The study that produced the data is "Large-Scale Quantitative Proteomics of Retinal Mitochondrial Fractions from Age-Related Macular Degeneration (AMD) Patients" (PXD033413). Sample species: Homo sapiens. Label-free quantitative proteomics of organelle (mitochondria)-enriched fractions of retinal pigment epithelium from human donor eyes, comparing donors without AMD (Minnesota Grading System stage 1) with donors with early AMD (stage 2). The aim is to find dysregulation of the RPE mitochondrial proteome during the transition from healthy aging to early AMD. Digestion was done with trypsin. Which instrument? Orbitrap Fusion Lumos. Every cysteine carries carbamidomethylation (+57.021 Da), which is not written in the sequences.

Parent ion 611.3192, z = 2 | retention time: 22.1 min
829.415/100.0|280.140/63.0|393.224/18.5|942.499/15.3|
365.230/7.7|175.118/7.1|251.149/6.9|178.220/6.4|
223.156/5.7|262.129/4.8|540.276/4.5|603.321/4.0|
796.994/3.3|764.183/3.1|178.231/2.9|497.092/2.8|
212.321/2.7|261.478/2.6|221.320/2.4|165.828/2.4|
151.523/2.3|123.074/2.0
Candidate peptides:
- AAHIPENAKDR: firm, 99%
Bond coverage: 4 of 10
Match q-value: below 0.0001
Observed mass: 1220.624 Da
Peaks accounted for:
829.415/100.0 <y7>|280.140/63.0 <b3>|393.224/18.5 <b4>|942.499/15.3 <y8>|
365.230/7.7 <a4>|175.118/7.1 <y1>|251.149/6.9 <internal HI>|178.220/6.4 <unknown>|
223.156/5.7 <internal HI-28>|262.129/4.8 <b3-18>|540.276/4.5 <internal PENAK>|603.321/4.0 <y5>|
796.994/3.3 <unknown>|764.183/3.1 <unknown>|178.231/2.9 <unknown>|497.092/2.8 <unknown>|
212.321/2.7 <unknown>|261.478/2.6 <unknown>|221.320/2.4 <unknown>|165.828/2.4 <unknown>|
151.523/2.3 <unknown>|123.074/2.0 <unknown>